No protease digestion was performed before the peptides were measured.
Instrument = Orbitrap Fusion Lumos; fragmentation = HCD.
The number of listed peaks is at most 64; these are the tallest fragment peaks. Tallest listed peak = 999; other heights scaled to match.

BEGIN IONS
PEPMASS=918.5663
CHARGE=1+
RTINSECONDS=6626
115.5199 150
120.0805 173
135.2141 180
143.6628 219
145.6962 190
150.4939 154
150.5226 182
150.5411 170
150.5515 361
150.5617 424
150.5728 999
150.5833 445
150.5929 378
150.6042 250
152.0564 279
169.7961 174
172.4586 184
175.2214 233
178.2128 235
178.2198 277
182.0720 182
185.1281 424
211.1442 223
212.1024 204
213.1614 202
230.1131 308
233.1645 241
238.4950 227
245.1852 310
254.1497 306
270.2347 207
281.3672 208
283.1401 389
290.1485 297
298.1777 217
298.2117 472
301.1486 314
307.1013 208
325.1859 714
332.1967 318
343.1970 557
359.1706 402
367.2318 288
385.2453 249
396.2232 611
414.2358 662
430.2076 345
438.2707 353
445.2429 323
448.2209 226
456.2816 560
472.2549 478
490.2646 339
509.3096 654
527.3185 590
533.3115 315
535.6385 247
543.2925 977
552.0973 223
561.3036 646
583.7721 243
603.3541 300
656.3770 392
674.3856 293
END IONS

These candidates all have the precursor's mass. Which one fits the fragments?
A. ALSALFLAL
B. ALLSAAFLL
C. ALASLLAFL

ALLSAAFLL, option B.

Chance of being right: 99%
Peak annotations:
120.08 → F immonium
185.13 → b2+
212.10 → int SAA-H2O
230.11 → int SAA
245.19 → y2+
290.15 → int AAF
298.21 → b3+
332.20 → int AFL
343.20 → int LSAA
367.23 → b4-H2O+
385.25 → b4+
438.27 → b5-H2O+
456.28 → b5+
509.31 → b6-H2O+
527.32 → b6+
603.35 → y6-H2O+
656.38 → b7-H2O+
674.39 → b7+